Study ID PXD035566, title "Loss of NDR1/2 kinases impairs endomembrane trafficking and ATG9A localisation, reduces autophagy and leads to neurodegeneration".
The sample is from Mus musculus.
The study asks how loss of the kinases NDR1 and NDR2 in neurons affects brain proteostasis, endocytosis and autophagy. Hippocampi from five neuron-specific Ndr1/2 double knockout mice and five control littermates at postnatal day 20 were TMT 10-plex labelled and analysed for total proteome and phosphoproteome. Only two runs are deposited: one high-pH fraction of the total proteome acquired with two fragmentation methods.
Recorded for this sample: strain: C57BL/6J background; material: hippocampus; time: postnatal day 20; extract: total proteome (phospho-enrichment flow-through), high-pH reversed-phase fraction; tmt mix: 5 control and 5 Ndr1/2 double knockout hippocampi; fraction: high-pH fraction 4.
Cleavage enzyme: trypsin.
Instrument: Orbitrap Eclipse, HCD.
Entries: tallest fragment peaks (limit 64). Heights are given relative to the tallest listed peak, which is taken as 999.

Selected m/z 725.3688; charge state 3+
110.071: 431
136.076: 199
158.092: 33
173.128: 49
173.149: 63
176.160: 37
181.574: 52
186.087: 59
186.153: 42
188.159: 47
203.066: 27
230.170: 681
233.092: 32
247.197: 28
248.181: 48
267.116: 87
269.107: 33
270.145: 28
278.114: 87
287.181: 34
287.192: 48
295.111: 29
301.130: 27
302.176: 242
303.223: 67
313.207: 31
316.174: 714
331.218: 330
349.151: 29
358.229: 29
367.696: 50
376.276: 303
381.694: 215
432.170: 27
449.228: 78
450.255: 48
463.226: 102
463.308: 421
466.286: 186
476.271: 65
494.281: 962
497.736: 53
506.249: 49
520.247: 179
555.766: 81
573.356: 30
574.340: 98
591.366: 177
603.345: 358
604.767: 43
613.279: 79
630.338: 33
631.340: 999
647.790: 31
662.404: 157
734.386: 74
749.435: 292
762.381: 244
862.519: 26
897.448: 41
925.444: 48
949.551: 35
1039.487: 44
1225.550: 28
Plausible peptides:
1) [TMT6plex]-TYHMYNADSISAQSK[TMT6plex] (prob. 0.99)
Mods: a TMT 6/10/11-plex tag on the N-terminus and a TMT 6/10/11-plex tag on K15; Formula: C89[13C]8H150N22[15N]2O30S; Monoisotopic mass: 2173.0879 Da; Precursor error: -1.6 ppm; Cleavages seen: 14 of 14; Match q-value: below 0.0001; From protein: SLIT-ROBO Rho GTPase-activating protein 2 (Srgap2, Q91Z67); Position in protein: 166-180; Order not shown by the fragments: none
Assignments: imm H 110.071, imm Y 136.076, internal NA-CO 158.092, internal NA 186.087, internal DS 203.066, whole tag 230.170, internal MY-CO 267.116, internal HM 269.107, internal YN 278.114, y3-H2O^2 287.181, internal MY 295.111, internal YH 301.130, a1 303.223, b3^2 316.174, b1 331.218, internal YNA 349.151, y1 376.276, b4^2 381.694, internal YHM 432.170, b5^2 463.226, y2 463.308, a2 466.286, b2-H2O 476.271, b2 494.281, b6^2 520.247, b7^2 555.766, y3-H2O 573.356, y3-NH3 574.340, y3 591.366, a3 603.345, b8-NH3^2 604.767, b8^2 613.279, b3 631.340, b9-H2O^2 647.790, y4 662.404, a4 734.386, y5 749.435, b4 762.381, y6 862.519, a5 897.448, b5 925.444, y7 949.551, b6 1039.487, b8 1225.550